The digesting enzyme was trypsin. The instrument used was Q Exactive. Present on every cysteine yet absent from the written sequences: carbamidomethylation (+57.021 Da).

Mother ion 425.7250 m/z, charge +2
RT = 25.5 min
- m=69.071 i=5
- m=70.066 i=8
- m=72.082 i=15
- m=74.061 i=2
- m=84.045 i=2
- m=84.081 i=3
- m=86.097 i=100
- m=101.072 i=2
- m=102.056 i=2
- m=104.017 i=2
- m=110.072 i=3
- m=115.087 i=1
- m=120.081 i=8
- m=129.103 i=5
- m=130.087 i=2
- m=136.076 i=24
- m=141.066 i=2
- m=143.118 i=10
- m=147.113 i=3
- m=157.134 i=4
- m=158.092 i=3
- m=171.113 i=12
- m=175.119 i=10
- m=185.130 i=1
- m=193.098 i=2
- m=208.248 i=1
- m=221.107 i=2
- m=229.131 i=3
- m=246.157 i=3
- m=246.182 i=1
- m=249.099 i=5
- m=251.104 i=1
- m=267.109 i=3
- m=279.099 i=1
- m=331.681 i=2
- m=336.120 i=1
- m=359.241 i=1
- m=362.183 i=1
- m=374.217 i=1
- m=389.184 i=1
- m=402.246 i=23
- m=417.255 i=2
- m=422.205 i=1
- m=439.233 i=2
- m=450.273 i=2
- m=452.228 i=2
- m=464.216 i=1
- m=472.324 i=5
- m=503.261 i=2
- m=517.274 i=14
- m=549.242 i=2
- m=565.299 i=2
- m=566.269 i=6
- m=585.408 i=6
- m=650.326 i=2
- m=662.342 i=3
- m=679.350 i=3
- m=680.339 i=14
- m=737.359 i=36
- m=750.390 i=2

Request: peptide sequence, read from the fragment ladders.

The precursor ion (m/z 425.7250, charge 2+) has a neutral mass of 849.435 Da.

Reading the y ions from the C-terminus, with water plus a proton (19.018) as the start:
y1 175.119: +156.101 = R
y2 246.157: +71.038 = A
y 402.246: +156.089 = maybe R, or G + V; order not shown
y 517.274: +115.028 = D
y 680.339: +163.065 = Y
y 737.359: +57.020 = G
From: last y ion; to: whole peptide (MH+); difference: 113.08 = L/I

So far the sequence reads LGYD[156.089]AR, with masses in place of the unread parts. Mass does not tell L from I, so L stands for either.

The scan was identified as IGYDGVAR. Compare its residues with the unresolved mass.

156.089: GV, 156.090 by calculation
The peptide's calculated mass is 849.434 Da.

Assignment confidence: 0.99
Annotated peaks: immonium V 72.082; immonium L/I 86.097; immonium Y 136.076; a2 143.118; y1-NH3 158.092; b2 171.113; y1 175.119; y2-NH3 229.131; y2 246.157; YD-CO internal 251.104; YD internal 279.099; GYD internal 336.120; y4 402.246; y5 517.274; y6 680.339; y7 737.359
Probably co-isolated: VAINGYGR, charge 2, m/z 425.23; its peaks: y4 452.228; y5 566.269; y6 679.350; y7 750.390